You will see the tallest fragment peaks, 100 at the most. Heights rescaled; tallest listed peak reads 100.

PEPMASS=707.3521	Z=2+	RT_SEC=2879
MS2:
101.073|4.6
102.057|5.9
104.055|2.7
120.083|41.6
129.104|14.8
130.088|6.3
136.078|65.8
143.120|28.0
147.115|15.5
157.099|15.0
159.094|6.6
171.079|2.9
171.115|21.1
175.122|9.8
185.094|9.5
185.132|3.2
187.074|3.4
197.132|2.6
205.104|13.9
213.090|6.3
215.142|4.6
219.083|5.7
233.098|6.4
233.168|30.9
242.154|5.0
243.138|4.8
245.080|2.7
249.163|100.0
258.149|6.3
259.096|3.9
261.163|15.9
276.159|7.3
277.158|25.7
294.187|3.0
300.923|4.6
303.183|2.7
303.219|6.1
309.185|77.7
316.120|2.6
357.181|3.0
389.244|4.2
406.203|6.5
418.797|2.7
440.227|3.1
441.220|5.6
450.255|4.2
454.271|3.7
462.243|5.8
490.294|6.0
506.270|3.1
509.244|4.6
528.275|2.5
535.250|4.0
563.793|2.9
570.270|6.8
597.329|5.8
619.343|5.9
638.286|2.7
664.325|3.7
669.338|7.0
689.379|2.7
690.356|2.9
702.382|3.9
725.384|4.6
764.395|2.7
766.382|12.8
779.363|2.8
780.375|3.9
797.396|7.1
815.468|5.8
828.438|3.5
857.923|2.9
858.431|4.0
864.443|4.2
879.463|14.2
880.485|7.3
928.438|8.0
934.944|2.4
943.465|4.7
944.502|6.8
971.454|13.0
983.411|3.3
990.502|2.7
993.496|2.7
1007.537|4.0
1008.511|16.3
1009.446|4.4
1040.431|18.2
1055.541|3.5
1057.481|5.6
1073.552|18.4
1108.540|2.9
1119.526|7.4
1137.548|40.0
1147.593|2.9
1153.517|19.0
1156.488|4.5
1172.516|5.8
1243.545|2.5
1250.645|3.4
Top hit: YIEELM[Oxidation]ETLEK (confident)
Calculated monoisotopic mass: 1412.6745 Da | Intensity explained: 40% | Bonds covered: 10 of 10 | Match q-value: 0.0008 | Protein match: Thioredoxin reductase (trxB, A0AAW9K8Y7) | Measured neutral mass: 1412.690 Da | Order not shown by the fragments: none
Ion assignments: imm(E) = 102.057; imm(M) = 104.055; y_1-H2O = 129.104; y_1-NH3 = 130.088; imm(Y) = 136.078; y_1 = 147.115; a_2 = 249.163; y_2-H2O = 258.149; y_2 = 276.159; b_2 = 277.158; y_3 = 389.244; b_3 = 406.203; y_4 = 490.294; b_4 = 535.250; y_5 = 619.343; y_6 = 766.382; y_7 = 879.463; y_8-CH4SO = 944.502; y_8-H2O = 990.502; y_8 = 1008.511; y_9-CH4SO = 1073.552; y_9 = 1137.548; y_10 = 1250.645

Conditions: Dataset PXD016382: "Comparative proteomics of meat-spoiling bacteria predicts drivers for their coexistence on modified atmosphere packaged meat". Conditions of this sample: material: bacterial cells; medium: meat simulation medium; time: exponential growth phase. enzyme=trypsin. Acquisition: HCD on Q Exactive HF-X.